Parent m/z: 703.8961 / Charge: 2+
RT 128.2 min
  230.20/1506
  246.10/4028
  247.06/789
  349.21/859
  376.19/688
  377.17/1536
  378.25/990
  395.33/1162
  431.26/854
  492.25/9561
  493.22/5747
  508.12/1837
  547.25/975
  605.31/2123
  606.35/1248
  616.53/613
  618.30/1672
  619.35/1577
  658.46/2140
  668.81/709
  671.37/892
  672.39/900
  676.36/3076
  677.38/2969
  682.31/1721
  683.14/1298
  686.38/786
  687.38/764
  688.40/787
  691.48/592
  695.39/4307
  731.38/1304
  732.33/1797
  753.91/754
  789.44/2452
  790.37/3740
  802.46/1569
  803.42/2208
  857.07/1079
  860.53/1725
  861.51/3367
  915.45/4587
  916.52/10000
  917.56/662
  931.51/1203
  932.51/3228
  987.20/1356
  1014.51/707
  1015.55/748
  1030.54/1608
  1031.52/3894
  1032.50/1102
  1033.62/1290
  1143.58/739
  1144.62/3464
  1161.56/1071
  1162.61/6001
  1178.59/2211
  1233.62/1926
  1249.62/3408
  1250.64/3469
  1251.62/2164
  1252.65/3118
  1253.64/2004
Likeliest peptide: [+229.1629]-FDLALAATEAR
Reliability: 0.99
Mods: a TMT 6/10/11-plex tag on the N-terminus
Formula: C60[13C]4H104N15[15N]O19
Error: +0.6 ppm
Matched intensity: 32%
Bond coverage: 8 of 10
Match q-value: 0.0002
Protein: RNA polymerase-associated protein CTR9 homolog (CTR9, Q6PD62)
Residues the ladder does not order: T8-E9, A10-R11
Assignments: 246.10 (y2); 349.21 (a1); 377.17 (b1); 492.25 (b2); 547.25 (y5); 605.31 (b3); 618.30 (y6); 658.46 (b4-H2O); 676.36 (b4); 731.38 (y7); 789.44 (b5); 802.46 (y8); 860.53 (b6); 915.45 (y9); 931.51 (b7); 1014.51 (b8-H2O); 1015.55 (b8-NH3); 1030.54 (y10); 1143.58 (b9-H2O); 1161.56 (b9)

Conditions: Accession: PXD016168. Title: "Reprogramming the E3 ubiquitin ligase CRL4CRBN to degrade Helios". Organism: Homo sapiens. Conditions of this sample: run type: fraction series; strain: Jurkat; material: cells; health: T-cell acute lymphoblastic leukemia cell line; time: 4 hours; tmt channels: vehicle (DMSO) x3, ALV1 1 µM, ALV2 1 µM; fraction: 5. Enzymatic digestion was performed using trypsin. Spectra from Orbitrap Fusion Lumos, fragmentation method CID. Fragments were measured at unit resolution, so match them within 0.5 m/z.